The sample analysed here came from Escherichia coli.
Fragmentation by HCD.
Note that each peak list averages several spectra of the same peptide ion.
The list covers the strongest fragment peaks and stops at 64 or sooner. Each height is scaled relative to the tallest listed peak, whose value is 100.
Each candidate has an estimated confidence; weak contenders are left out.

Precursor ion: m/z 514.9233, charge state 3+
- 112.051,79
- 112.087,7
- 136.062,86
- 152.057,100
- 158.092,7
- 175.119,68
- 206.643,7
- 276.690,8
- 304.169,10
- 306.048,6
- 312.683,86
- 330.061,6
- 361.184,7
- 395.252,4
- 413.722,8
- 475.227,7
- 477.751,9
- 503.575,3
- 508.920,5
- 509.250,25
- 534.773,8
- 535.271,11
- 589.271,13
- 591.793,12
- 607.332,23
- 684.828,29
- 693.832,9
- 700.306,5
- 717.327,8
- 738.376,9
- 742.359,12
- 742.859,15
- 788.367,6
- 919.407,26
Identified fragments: 175.119 -> y1 +R, 361.184 -> y3 +AD, 475.227 -> y4 +N, 589.271 -> y5 +N, 717.327 -> y6 +Q, 788.367 -> y7 +A, 919.407 -> y8 +M, 693.832 -> y12++, 206.643 -> b3++ +RVR, 312.683 -> b5++ +PD, 413.722 -> b7++ +MA, 477.751 -> b8++ +Q, 534.773 -> b9++ +N, 591.793 -> b10++ +N, 684.828 -> b12++ +AD, 158.092 -> y1-NH3, 700.306 -> y6-NH3, 395.252 -> b3-NH3, 607.332 -> b5-NH3, 304.169 -> b5-NH3++, 738.376 -> b6-NH3, 508.920 -> precursor-H2O+++, 509.250 -> precursor-NH3+++, 112.087 -> R-NH3 immonium, 535.271 -> b9++ isotope
Best match: RVRPDMAQNNADR (prob. 0.99)
Mods: none | Matched intensity: 57% | Stretches of unproven order: V2-R3, P4-D5, A11-D12